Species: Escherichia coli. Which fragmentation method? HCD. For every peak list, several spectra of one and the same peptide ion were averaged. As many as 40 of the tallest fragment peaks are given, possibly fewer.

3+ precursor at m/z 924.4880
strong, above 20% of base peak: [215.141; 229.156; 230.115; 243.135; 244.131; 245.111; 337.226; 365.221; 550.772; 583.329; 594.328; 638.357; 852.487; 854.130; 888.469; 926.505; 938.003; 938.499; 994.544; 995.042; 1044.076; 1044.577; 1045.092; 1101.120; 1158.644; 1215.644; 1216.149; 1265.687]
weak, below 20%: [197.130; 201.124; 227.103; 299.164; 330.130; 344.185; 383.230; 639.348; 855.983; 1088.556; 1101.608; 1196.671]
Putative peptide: ELVDDIVLVSEDEIRN[Deamidated]SMIALIQR - 0.90
PTMs: deamidation on N16
Chemical formula: C119H203N31O42S
Theoretical neutral mass: 2770.4423 Da
Share of listed intensity explained: 42%
Bond coverage: 6 of 23
Protein match: L-threonine dehydratase catabolic TdcB (tdcB, P0AGF6)
Protein's organism: Escherichia coli
What each peak is:
- y18(2+) M+1, 1044.58
- y17(2+) M+1, 995.04
- a2, 215.14
- y16(2+) M+1, 938.50
- y18(2+) M+2, 1045.09
- y18(2+), 1044.08
- y17(2+), 994.54
- y15(2+), 888.47
- b2, 243.14
- y16(2+), 938.00
- y21(2+), 1215.64
- int VDD, 330.13